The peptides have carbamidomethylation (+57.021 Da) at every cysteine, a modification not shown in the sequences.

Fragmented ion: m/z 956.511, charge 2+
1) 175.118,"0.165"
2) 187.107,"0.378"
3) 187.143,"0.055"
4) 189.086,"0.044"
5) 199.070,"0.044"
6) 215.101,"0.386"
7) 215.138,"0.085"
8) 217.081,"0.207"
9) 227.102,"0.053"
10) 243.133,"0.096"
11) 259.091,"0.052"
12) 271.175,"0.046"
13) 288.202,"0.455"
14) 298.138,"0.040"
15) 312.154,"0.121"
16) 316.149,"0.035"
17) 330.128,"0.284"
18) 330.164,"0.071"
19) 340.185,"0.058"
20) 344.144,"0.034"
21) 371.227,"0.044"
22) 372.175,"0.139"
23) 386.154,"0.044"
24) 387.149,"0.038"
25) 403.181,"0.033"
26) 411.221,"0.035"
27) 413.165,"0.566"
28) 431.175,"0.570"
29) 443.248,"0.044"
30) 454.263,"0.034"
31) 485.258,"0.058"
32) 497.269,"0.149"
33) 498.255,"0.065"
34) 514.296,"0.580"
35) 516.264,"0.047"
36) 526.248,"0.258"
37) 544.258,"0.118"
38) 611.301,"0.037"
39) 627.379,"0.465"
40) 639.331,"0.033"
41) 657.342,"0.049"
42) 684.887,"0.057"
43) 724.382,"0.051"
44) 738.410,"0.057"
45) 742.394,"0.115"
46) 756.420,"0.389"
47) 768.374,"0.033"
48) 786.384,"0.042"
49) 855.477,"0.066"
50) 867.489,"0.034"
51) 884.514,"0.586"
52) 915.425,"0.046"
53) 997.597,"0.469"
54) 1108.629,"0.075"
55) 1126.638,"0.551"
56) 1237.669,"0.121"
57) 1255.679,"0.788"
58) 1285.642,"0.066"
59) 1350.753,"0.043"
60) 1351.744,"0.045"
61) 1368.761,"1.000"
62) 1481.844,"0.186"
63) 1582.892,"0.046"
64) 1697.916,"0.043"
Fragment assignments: 175.118 y1 | 288.202 y2 | 514.296 y4 | 627.379 y5 | 756.420 y6 | 884.514 y7 | 997.597 y8 | 1126.638 y9 | 1255.679 y10 | 1368.761 y11 | 684.887 y11++ | 1481.844 y12 | 1582.892 y13 | 1697.916 y14 | 215.101 b2 | 330.128 b3 | 431.175 b4 | 544.258 b5 | 657.342 b6 | 786.384 b7 | 915.425 b8 | 1285.642 b11 | 271.175 y2-NH3 | 497.269 y4-NH3 | 738.410 y6-H2O | 867.489 y7-NH3 | 1108.629 y9-H2O | 1237.669 y10-H2O | 1350.753 y11-H2O | 1351.744 y11-NH3 | 413.165 b4-H2O | 526.248 b5-H2O | 639.331 b6-H2O | 768.374 b7-H2O | 187.107 a2 | 403.181 a4 | 516.264 a5 | 187.143 internal-TI-CO | 189.086 internal-DT-CO | 199.070 internal-DT-H2O | 215.138 internal-TI | 217.081 internal-DT | 227.102 internal-PE | 243.133 internal-LE | 259.091 internal-EE | 298.138 internal-VDT-H2O | 312.154 internal-DTI-H2O | 316.149 internal-VDT | 330.164 internal-DTI | 340.185 internal-EIP | 371.227 internal-EIK | 372.175 internal-LEE | 443.248 internal-DTIL | 485.258 internal-ILEE
Shortlist:
1) DVDTILEEIKEIPELR	99%
Mods: none | Molecular formula: C84H142N20O30 | Protein's organism: Flavobacterium johnsoniae | Order taken from the database: D1-V2, P13-E14

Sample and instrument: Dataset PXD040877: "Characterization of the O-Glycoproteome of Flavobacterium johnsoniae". Sample from Flavobacterium johnsoniae UW101. Experimental condition: strain: UW101; material: soluble fraction; extract: SDS-PAGE gel bands, trypsin digest. Digestion of the proteins employed trypsin. Acquired on Orbitrap Fusion Lumos.